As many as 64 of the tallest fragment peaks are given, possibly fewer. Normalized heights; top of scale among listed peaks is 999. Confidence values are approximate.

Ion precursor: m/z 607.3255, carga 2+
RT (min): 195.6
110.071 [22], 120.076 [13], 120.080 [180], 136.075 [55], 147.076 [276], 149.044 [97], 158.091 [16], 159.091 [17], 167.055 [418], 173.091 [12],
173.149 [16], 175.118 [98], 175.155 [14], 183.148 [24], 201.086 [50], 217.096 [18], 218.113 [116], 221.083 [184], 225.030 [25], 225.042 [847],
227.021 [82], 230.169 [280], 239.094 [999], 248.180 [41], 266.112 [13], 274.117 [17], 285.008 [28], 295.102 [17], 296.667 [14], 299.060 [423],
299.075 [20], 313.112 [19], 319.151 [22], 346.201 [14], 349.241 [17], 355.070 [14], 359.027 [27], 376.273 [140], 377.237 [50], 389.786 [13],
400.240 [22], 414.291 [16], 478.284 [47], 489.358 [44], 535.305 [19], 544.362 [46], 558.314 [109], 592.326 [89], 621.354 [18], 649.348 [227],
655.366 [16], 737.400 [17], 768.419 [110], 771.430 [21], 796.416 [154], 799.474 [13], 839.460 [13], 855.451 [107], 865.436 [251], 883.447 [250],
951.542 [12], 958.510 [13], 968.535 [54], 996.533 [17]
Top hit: (+229.16)-FTGGGFSLAQ
Confidence: firm, 99%
Elemental formula: C53[13C]4H85N12[15N]O16
Theoretical neutral mass: 1212.6342 Da
Precursor error: +1.9 ppm
Cleavages seen: 9 of 9
Protein match: Cilia- and flagella-associated protein 58 central coiled coil domain-containing protein (CHLRE_13g584400v5, A8HUA7)
Protein positions: 859-868
Precursor neutral mass: 1212.636 Da
Order taken from the database: none
Peak assignments: 147.08 is y1 | 218.11 is y2 | 377.24 is b1 | 478.28 is b2 | 535.31 is b3 | 592.33 is b4 | 649.35 is b5 | 796.42 is b6 | 883.45 is b7 | 996.53 is b8 | 201.09 is y2-NH3 | 865.44 is b7-H2O | 349.24 is a1 | 621.35 is a5 | 768.42 is a6 | 855.45 is a7 | 968.54 is a8 | 120.08 is immonium F | 230.17 is tag ion

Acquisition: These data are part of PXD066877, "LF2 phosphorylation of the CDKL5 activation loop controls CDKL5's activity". Sample organism: Chlamydomonas reinhardtii. Sample conditions: method: TMT 6-plex, Q Exactive Plus. Digest: trypsin. Frag. method: HCD.